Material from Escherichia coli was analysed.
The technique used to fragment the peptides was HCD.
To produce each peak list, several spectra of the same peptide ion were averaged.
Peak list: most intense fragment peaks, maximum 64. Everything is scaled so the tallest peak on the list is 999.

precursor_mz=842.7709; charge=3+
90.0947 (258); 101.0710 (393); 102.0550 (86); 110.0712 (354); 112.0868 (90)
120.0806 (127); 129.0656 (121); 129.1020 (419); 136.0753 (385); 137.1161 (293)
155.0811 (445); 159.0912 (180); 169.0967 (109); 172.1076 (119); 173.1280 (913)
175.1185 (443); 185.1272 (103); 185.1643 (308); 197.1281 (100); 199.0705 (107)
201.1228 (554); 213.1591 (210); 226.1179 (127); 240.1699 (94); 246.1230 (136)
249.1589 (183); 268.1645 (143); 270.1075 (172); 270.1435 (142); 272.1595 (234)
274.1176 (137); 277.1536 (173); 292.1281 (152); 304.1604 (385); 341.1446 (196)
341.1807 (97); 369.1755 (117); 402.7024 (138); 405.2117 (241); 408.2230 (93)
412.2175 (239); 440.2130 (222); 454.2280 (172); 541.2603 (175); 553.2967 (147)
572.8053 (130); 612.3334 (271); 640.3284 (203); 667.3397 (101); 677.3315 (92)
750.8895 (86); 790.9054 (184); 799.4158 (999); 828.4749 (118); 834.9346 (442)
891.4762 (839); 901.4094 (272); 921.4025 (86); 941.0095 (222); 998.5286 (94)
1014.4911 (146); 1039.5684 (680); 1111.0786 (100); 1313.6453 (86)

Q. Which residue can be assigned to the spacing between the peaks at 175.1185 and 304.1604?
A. The spacing of 129.0419 matches glutamate (E), whose residue mass is 129.0426.

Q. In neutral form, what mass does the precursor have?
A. The value is 2525.291 Da, the product of (m/z − 1.00728) and 3.

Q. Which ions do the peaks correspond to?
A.
y1 +R 175.12
y2 +E 304.16
y6 2+ 402.70
y10 2+ 572.81
y14 2+ 750.89
y15 2+ +P 799.42
y16 2+ +A 834.93
y17 2+ +L 891.48
y18 2+ +V 941.01
y19 2+ +D 998.53
b2 +TV 201.12
b3 +A 272.16
y8-NH3 901.41
y9-NH3 1014.49
y12-NH3 1313.65
y15-NH3 2+ 790.91
a2 173.13
int PG 155.08
int AP 169.10
int LA 185.13
int VL-CO 185.16
int VL 213.16
int APG 226.12
int PGI 268.16
int PGIGE 454.23
Imm-Q 101.07
Imm-E 102.06
Imm-R-NH3 112.09

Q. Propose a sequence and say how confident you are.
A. TVAAM[+57.0215]DVLAPGIGEIIGGSQREER, confident, 98%

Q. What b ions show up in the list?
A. b2 and b3.